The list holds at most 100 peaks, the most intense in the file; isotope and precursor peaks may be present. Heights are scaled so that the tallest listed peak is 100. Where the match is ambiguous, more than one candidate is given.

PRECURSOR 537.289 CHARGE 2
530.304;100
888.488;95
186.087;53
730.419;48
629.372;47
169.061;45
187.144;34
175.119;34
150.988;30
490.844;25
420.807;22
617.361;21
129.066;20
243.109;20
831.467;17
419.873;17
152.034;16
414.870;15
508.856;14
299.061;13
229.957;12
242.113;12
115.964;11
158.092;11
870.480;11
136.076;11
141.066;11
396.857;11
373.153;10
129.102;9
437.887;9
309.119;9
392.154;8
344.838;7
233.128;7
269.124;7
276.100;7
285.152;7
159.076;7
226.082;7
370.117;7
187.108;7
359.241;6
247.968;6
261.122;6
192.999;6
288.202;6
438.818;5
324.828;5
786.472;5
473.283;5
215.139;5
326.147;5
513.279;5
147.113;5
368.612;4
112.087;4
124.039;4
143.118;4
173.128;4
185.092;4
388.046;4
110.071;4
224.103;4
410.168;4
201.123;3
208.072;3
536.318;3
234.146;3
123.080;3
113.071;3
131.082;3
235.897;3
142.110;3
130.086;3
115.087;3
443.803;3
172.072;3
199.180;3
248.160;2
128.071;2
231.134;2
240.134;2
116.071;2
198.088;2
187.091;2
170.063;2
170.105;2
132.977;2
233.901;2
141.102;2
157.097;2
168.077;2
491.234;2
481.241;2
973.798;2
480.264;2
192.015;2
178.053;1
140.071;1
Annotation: y1 at 175.119, y2 at 288.202, y3 at 359.241, y4 at 473.283, y5 at 530.304, y6 at 629.372, y7 at 730.419, y8 at 831.467, y9 at 888.488, b2 at 186.087, b3 at 243.109, y5-NH3 at 513.279, y9-H2O at 870.480, b2-H2O at 168.077, b2-NH3 at 169.061, b3-NH3 at 226.082, b4-H2O at 326.147, a2 at 158.092, VG-CO internal at 129.102, GT-CO internal at 131.082, GT-H2O internal at 141.066, VG internal at 157.097, GT internal at 159.076, GN internal at 172.072, TV-CO internal at 173.128, TV internal at 201.123, R-NH3 immonium at 112.087, b2-NH3 isotope at 170.063, b2 isotope at 187.091
Assignment: GQGTTVGNALR [0.99]
Molecular formula: C43H76N16O16
Backbone bonds with an ion: 9 of 10
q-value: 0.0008
Protein: DNA-directed RNA polymerase subunit alpha (rpoA, Q31L30)
Residues: 30-40
Taxon: Synechococcus elongatus
Observed mass: 1072.563 Da
Order taken from the database: G1-Q2

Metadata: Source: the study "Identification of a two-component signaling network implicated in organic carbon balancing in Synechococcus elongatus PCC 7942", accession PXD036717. Organism of origin: Synechococcus elongatus PCC 7942 = FACHB-805. The sample: strain: PCC 7942; material: cells; genotype: sucrose export strain (CscB-SPS); extract: streptavidin-enriched biotinylated proteins; comparison: ManS-APEX2 bait versus parent strain without fusion. Proteins were cut into peptides with trypsin. What were the spectra measured on? Q Exactive. The software merged each recognised isotope cluster into one peak at charge 1.